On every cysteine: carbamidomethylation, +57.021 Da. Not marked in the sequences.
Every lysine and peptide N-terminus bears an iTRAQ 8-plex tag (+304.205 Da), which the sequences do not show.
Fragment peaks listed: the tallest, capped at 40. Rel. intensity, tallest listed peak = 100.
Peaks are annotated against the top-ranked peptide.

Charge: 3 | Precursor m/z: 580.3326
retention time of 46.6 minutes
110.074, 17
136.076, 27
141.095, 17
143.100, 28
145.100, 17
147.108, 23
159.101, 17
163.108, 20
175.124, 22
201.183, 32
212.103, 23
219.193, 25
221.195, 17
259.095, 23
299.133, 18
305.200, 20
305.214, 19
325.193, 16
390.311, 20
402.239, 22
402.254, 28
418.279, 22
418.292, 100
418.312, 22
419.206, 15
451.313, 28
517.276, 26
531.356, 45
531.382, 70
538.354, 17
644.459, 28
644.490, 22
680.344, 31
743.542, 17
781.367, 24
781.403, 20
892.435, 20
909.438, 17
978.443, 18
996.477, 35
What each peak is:
402.239 → y3 +NLR
517.276 → y4 +D
680.344 → y5 +Y
909.438 → y7 +QT
996.477 → y8 +S
418.292 → b1 +L
531.382 → b2 +L
644.459 → b3 +L
743.542 → b4 +V
136.076 → Imm-Y
305.214 → intact tag
Peptide call: LLLVSQTYDNLR (99%)
Chemical formula: C71[13C]7H131N20[15N]O23
Theoretical neutral mass: 1737.9932 Da
Error: -9.9 ppm
Precursor neutral mass: 1737.976 Da

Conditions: Organism: Arachis hypogaea. Sample conditions: run type: fraction series; material: shell; extract: high-pH reversed-phase peptide fraction; itraq channels: mixed treatment conditions. Cleavage enzyme: trypsin. Instrument for these spectra: TripleTOF 5600.